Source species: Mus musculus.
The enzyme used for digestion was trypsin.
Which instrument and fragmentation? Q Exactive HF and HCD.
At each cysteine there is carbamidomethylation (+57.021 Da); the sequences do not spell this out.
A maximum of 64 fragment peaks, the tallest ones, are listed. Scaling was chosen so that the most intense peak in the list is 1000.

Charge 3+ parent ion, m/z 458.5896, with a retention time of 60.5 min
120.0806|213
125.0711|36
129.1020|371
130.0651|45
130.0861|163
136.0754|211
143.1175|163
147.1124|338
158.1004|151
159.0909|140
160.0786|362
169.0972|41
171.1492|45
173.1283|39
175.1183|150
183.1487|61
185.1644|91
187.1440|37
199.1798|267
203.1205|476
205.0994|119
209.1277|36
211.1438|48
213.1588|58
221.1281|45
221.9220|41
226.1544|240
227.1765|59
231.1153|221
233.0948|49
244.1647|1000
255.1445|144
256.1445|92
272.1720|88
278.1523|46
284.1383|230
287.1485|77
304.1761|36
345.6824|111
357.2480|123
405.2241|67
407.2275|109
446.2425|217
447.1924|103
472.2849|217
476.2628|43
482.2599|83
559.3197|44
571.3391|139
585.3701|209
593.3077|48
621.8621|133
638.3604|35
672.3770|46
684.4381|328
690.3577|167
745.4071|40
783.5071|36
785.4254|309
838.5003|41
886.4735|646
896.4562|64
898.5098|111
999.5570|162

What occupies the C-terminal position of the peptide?
Residue: lysine (K).

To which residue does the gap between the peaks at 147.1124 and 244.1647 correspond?
Difference 97.0523, in line with proline (P) (residue mass 97.0528).

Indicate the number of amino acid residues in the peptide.
It has 12 residues.

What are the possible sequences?
#1 MTFRPGLVDLPK (secure, 99%)

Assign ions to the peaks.
120.08 F immonium | 129.10 y1-H2O+ | 130.09 y1-NH3+ | 147.11 y1+ | 205.10 a2+ | 226.15 y2-H2O+ | 233.09 b2+ | 244.16 y2+ | 357.25 y3+ | 405.22 internal TFR | 482.26 internal PGLVD | 571.34 y5+ | 621.86 y11++ | 838.50 y8+
Another precursor seems to contribute: MVVLSLPR (2+, m/z 457.78): 175.12 y1+ | 231.12 b2+ | 272.17 y2+ | 472.28 y4+ | 585.37 y5+ | 684.44 y6+ | 783.51 y7+